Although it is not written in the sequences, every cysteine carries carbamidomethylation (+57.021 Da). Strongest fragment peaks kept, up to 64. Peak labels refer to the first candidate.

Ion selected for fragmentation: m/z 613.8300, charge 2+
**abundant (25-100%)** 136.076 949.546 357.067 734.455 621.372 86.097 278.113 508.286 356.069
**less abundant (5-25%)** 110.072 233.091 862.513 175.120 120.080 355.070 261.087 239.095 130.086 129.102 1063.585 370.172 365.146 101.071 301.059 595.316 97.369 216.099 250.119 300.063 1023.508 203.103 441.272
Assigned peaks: 175.120 y1, 508.286 y4, 621.372 y5, 734.455 y6, 862.513 y7, 949.546 y8, 1063.585 y9, 278.113 b2, 365.146 b3, 261.087 b2-NH3, 250.119 a2, 216.099 internal SQ, 86.097 immonium L/I, 101.071 immonium Q, 120.080 immonium F, 136.076 immonium Y
Candidate peptides:
#1 YNSQLLSFVR: confident
Elemental formula: C56H87N15O16
Calculated mass: 1225.6455 Da
Precursor error: -0.1 ppm
Bonds covered: 7 of 9
Organism: Homo sapiens
Precursor neutral mass: 1225.645 Da
Order not fixed by the main ion series: S7-V9

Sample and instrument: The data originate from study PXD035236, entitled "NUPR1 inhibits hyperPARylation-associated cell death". Organism: Homo sapiens. Conditions of this sample: strain: MiaPaCa-2; material: cell lysate immunoprecipitate; genotype: Flag-NUPR1 overexpression; treatment: control (complete DMEM); time: 24 h; extract: anti-Flag immunoprecipitation. Proteins were proteolysed with trypsin. Instrument: Q Exactive Plus; fragmentation: HCD.